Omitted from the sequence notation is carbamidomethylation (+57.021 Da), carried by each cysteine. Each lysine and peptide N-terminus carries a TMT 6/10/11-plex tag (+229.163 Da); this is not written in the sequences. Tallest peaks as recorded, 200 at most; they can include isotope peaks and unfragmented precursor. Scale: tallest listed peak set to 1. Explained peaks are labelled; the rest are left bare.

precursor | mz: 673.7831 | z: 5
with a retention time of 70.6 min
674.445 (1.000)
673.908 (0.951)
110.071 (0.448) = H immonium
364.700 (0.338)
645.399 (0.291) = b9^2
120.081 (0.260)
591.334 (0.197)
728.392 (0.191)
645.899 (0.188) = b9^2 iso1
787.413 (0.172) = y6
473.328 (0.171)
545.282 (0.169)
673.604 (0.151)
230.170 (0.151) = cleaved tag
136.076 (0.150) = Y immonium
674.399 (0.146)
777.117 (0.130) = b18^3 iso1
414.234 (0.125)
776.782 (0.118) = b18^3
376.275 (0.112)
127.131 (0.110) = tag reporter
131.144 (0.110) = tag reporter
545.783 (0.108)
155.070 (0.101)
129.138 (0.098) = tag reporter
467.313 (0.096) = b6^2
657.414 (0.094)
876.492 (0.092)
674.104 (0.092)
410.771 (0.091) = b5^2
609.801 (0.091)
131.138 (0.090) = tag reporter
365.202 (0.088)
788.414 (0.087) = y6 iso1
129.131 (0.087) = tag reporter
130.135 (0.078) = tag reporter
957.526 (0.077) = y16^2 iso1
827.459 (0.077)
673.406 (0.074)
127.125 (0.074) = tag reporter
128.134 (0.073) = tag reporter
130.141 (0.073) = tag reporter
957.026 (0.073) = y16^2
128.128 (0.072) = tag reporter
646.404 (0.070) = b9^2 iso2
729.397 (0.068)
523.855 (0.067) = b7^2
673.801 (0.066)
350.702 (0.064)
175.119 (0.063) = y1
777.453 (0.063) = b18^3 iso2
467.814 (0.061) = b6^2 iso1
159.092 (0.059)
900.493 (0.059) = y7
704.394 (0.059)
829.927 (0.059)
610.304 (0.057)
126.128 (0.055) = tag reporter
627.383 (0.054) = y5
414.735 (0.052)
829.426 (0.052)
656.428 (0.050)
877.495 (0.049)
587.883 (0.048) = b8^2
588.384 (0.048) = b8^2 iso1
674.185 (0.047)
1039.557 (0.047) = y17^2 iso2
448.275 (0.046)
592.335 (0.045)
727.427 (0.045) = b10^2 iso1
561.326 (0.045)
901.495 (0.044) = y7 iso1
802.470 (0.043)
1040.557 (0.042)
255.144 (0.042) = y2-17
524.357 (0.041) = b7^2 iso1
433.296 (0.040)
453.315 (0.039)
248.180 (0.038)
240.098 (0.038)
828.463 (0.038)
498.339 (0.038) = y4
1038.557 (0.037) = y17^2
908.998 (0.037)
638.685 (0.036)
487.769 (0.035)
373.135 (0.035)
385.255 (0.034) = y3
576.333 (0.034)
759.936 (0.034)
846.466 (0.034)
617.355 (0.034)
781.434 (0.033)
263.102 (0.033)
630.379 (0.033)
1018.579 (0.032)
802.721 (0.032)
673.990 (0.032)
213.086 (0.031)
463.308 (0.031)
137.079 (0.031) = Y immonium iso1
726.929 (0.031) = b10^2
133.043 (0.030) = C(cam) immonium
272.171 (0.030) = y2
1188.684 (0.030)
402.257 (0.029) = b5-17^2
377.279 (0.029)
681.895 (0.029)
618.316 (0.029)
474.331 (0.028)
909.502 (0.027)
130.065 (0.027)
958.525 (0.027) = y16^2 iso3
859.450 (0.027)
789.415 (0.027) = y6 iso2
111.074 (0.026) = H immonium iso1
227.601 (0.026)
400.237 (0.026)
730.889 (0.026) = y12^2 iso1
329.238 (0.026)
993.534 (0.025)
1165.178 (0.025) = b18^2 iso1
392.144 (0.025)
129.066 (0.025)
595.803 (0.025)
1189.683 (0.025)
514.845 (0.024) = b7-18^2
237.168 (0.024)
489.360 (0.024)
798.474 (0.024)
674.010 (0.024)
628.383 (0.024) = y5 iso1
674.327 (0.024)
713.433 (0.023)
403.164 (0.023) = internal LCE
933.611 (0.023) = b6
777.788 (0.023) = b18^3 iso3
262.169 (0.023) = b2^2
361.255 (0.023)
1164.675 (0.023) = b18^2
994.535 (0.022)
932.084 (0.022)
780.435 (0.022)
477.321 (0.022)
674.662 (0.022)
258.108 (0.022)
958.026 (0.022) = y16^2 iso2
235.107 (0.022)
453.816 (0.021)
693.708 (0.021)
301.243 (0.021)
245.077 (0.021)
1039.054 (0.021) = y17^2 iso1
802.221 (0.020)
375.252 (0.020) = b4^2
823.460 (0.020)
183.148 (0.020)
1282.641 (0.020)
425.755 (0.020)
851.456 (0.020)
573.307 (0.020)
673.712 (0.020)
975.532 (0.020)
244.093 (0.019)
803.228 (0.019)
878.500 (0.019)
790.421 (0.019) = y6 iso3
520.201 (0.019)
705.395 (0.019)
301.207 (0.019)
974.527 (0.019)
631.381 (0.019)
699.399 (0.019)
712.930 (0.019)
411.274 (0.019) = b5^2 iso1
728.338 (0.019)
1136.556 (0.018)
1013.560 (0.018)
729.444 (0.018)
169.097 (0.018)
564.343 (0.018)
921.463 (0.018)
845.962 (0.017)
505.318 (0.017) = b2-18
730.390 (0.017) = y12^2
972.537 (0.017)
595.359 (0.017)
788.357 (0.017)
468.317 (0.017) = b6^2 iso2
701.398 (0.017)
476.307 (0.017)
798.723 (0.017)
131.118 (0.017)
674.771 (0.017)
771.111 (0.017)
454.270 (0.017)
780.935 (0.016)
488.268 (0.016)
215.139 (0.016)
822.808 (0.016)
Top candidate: RHILAILQDYPSLRPPIDHLCELLPR 99%
PTMs: only the fixed ones | Calculated mass: 3363.8805 Da | Share of listed intensity explained: 36% | Cleavages seen: 17 of 25 | Protein match: NADPH--cytochrome P450 reductase (Por, P37040) | Protein's organism: Mus musculus | Observed mass: 3363.879 Da

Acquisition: The sample was obtained from Mus musculus. Sample details: strain: C57BL/6N; sex: male and female mixed in TMT set. enzyme=trypsin. Which instrument and fragmentation? Orbitrap Exploris 240 and HCD.